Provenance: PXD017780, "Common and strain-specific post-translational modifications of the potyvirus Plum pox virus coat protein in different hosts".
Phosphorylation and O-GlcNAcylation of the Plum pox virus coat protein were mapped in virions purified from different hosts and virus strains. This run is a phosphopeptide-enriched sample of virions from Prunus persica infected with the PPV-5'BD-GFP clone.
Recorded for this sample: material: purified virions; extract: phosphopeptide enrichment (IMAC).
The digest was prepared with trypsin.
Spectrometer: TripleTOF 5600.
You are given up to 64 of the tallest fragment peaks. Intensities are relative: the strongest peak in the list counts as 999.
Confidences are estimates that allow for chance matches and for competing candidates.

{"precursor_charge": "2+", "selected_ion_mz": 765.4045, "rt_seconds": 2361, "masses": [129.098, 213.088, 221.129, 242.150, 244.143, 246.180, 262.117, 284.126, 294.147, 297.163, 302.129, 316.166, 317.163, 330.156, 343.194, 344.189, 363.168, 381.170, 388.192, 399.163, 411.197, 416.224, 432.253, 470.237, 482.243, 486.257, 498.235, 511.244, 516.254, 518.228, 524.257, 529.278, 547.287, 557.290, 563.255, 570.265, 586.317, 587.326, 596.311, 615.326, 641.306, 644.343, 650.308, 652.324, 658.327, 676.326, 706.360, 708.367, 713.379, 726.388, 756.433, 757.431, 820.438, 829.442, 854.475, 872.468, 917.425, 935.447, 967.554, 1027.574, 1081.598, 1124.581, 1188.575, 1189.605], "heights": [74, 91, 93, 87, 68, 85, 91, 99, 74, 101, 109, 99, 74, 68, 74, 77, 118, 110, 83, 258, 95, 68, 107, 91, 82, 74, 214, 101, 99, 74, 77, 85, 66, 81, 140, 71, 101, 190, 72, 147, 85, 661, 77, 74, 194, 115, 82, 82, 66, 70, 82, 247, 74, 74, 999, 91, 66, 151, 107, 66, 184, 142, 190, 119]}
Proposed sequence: AETFNIPIPDWVK 99%
Molecular formula: C73H108N16O20
Calculated monoisotopic mass: 1528.7926 Da
Mass error: +1.2 ppm
Backbone bonds with an ion: 9 of 12
Stretches of unproven order: A1-T3, V12-K13
Interpreted peaks:
- y2, 246.180
- b3-H2O, 284.126
- b3, 302.129
- internal TFN, 363.168
- internal PDW, 399.163
- y3, 432.253
- internal PDWV, 498.235
- y4-H2O, 529.278
- y4, 547.287
- b5, 563.255
- y5, 644.343
- b6-H2O, 658.327
- b6, 676.326
- internal PIPDWV, 708.367
- y6, 757.431
- y7, 854.475
- y8, 967.554
- y9, 1081.598